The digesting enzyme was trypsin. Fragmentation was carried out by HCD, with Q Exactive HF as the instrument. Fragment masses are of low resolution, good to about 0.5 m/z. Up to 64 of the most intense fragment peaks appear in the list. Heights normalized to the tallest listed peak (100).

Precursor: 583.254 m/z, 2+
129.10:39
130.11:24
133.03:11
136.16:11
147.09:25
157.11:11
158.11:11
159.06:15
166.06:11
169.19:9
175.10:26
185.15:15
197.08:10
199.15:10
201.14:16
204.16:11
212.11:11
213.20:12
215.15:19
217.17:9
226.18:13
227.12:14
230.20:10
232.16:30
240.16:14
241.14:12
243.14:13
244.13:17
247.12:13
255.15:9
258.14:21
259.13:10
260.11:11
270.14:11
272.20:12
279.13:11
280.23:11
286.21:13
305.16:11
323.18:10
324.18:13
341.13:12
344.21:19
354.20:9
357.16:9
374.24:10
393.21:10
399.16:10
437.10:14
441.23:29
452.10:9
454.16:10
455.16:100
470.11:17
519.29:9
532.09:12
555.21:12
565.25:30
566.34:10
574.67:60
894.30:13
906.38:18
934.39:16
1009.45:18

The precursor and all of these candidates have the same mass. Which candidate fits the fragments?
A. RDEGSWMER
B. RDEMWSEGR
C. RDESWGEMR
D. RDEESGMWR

B
Ion matches (b and y): 5 for A, 7 for B, 5 for C and 4 for D.

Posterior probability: 0.99
What each peak is:
- y1, 175.10
- y2, 232.16
- y7, 894.30
- y8, 1009.45
- b2, 272.20
- b7, 934.39
- y1-H2O, 157.11
- y1-NH3, 158.11
- y2-NH3, 215.15
- y3-NH3, 344.21
- b2-NH3, 255.15
- a1, 129.10
- a2, 244.13
- p-H2O 2+, 574.67
- imm. W, 159.06